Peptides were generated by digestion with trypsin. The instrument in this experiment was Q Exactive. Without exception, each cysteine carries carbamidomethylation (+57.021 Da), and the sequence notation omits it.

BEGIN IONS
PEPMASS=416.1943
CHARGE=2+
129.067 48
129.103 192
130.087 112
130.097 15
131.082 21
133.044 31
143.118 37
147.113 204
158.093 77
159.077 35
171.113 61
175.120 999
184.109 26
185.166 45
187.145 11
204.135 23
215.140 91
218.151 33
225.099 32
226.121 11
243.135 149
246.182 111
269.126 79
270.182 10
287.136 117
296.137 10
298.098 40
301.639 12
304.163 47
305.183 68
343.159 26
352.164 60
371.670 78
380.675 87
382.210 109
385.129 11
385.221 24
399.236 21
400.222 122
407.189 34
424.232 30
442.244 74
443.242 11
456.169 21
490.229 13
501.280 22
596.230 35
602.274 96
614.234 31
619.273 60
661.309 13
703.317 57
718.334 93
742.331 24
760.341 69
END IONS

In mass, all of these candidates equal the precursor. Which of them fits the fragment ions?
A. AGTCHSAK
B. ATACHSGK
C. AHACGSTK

Answer A: AGTCHSAK.

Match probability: 0.99
Interpreted peaks:
y1 147.113
y2 218.151
y3 305.183
y4 442.244
y5 602.274
y5++ 301.639
y6 703.317
y6++ 352.164
y7 760.341
y7++ 380.675
b2 129.067
b6 614.234
y1-H2O 129.103
y1-NH3 130.087
y4-H2O 424.232
y6-H2O++ 343.159
y7-H2O 742.331
y7-H2O++ 371.670
b6-H2O 596.230
precursor-H2O++ 407.189
internal HSA 296.137
internal CHS 385.129
internal GTCH 456.169
Imm-C(cam) 133.044